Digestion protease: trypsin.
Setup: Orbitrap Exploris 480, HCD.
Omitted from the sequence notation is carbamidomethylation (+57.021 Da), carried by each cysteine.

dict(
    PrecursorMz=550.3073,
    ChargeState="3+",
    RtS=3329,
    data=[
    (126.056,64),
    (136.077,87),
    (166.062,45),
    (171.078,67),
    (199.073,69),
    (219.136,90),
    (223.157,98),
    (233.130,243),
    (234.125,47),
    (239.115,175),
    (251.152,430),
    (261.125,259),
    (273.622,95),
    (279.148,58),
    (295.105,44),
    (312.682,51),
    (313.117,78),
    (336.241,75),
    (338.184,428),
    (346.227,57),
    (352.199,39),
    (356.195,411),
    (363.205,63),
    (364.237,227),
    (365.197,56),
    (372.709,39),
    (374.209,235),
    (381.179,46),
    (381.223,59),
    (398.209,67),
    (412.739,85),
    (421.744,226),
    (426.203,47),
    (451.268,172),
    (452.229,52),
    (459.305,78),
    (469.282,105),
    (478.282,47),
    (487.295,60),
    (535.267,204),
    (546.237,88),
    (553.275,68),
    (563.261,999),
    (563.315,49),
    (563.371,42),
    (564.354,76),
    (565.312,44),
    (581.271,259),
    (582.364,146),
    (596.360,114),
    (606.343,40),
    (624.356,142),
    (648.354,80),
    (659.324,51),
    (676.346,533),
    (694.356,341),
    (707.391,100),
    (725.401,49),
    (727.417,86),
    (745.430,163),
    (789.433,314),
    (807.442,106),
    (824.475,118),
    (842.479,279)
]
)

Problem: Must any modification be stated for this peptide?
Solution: Modifications to report: none.

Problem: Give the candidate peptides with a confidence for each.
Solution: ESNIHLIPYIIHTV
Estimated probability: 99%
Close rivals: n/a

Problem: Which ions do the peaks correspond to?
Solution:
  136.08 imm(Y)
  199.07 b2-H2O
  219.14 y2
  223.16 int IH-CO
  233.13 int PY-CO
  239.12 int HT
  251.15 int IH
  261.13 int PY
  313.12 b3-H2O
  338.18 y3-H2O
  352.20 int IHT
  356.20 y3
  364.24 int IHL
  365.20 int NIH
  374.21 int IPY
  412.74 y7-H2O²⁺
  421.74 y7²⁺
  426.20 b4-H2O
  451.27 y4-H2O
  452.23 int SNIH
  469.28 y4
  478.28 y12³⁺
  487.30 int LIPY
  553.28 a5
  563.26 b5-H2O
  564.35 y5-H2O
  581.27 b5
  582.36 y5
  624.36 int PYIIH
  676.35 b6-H2O
  694.36 b6
  707.39 b12-NH3²⁺
  725.40 int PYIIHT
  727.42 y6-H2O
  745.43 y6
  789.43 b7-H2O
  807.44 b7
  824.48 y7-H2O
  842.48 y7